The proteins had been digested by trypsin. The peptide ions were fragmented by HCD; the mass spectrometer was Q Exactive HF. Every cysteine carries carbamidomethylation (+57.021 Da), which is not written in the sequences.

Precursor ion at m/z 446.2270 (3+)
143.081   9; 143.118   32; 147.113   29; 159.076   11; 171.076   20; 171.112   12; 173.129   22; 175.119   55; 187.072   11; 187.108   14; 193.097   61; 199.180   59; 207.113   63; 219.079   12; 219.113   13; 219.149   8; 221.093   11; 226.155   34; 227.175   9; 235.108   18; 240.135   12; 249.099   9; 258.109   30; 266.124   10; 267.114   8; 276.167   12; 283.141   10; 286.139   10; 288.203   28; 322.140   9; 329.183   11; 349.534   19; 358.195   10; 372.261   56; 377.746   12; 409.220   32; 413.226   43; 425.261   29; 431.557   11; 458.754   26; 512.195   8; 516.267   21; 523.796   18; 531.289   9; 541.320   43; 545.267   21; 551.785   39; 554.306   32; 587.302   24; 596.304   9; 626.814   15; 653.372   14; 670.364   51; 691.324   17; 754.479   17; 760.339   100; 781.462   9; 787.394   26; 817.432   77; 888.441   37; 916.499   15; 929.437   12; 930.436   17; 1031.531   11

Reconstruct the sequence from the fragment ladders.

With m/z 446.2270 and charge 3+, the precursor has a neutral mass of 1335.659 Da.

From a start of water plus a proton (19.018), the y ions read from the C-terminal end:
y1 175.119: +156.101 = R
y2 276.167: +101.048 = T
y3 413.226: +137.059 = H
y4 541.320: +128.094 = K
y5 670.364: +129.044 = E
y6 817.432: +147.068 = F
y7 916.499: +99.067 = V
y8 1031.531: +115.032 = D
What is left from the last y ion to MH+: 305.14 = an open gap

What the steps support is <305.14>DVFEKHTR; they leave the rest open.

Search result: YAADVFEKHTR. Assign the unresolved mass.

The gap of 305.14 is YAA, calculated 305.138.
The peptide's calculated mass is 1335.657 Da.

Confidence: near certain, 99%
Fragment matches:
175.119: y1
235.108: b2
258.109: int. AAD
276.167: y2
286.139: int. ADV
409.220: y6^2+
413.226: y3
458.754: y7^2+
516.267: y8^2+
541.320: y4
551.785: y9^2+
587.302: y10^2+
670.364: y5
817.432: y6
916.499: y7
1031.531: y8